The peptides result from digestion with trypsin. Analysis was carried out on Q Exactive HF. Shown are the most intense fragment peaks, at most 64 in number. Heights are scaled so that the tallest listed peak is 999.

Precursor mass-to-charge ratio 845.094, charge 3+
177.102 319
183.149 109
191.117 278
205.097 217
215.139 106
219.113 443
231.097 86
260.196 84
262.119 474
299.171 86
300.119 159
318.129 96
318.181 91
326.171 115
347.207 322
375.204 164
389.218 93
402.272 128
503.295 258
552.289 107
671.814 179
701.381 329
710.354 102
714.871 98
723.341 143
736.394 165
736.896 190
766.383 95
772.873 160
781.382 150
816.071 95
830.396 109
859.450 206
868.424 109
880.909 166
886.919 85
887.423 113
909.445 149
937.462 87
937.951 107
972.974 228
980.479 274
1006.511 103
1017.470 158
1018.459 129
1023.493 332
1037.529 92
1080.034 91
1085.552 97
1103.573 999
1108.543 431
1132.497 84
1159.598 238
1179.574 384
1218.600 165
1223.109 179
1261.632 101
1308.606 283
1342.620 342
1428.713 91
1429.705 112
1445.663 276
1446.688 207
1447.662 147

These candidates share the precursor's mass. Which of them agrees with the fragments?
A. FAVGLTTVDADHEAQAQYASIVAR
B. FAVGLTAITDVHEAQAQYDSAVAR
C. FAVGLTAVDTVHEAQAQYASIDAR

Answer: B, FAVGLTAITDVHEAQAQYDSAVAR.

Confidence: very strong
Peaks accounted for:
  219.113 b(2)+
  1108.543 y(10)+
  1179.574 y(11)+
  1023.493 y(19)++
  347.207 a(4)+
  1308.606 y(12)+
  191.117 a(2)+
  1445.663 y(13)+
  980.479 y(9)+
  503.295 y(5)+
  972.974 y(18)++
  880.909 y(16)++
  375.204 b(4)+
  772.873 y(14)++
  781.382 y(7)+
  909.445 y(8)+
  723.341 y(13)++
  830.396 y(15)++
  868.424 b(17)-NH3++
  318.181 b(3)+
  1080.034 y(20)++
  937.462 y(17)++